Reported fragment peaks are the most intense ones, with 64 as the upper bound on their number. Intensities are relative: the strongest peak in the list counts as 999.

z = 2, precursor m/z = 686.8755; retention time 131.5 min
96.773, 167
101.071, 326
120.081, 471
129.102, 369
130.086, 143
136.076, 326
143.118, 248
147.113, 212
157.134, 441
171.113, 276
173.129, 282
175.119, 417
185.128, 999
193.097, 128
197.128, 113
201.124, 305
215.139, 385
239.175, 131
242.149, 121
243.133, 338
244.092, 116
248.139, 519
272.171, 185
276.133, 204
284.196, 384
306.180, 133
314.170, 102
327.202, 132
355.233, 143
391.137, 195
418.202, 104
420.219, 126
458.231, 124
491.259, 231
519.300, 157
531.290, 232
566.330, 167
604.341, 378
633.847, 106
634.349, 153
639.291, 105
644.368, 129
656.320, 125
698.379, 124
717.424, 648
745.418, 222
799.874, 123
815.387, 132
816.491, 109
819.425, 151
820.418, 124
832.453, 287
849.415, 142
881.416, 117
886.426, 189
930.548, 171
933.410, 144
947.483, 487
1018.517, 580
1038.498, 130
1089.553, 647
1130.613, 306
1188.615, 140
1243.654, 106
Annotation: a2 = 157.134, y1 = 175.119, b2 = 185.128, internal VAA = 242.149, b3 = 284.196, b4 = 355.233, y3 = 418.202, y4 = 531.290, y5 = 644.368, y6 = 745.418, y7 = 832.453, y8 = 947.483, y9 = 1018.517, y10 = 1089.553, y11 = 1188.615
Peptide: ALVAADSTILNER
Certainty: 0.99
Modified residues: none; Calculated mass: 1371.7358 Da; Error: +0.5 ppm; Share of listed intensity explained: 34%; Cleavages seen: 10 of 12; Precursor neutral mass: 1371.736 Da; Specificity: one end was not made by the enzyme; Order taken from the database: A1-L2, N11-E12

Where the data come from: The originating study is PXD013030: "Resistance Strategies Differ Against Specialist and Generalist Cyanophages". Experimental condition: organism: Synechococcus; treatment: cyanophage infection. Enzymatic digestion was performed using trypsin. Fragmentation by HCD; spectra measured on Q Exactive.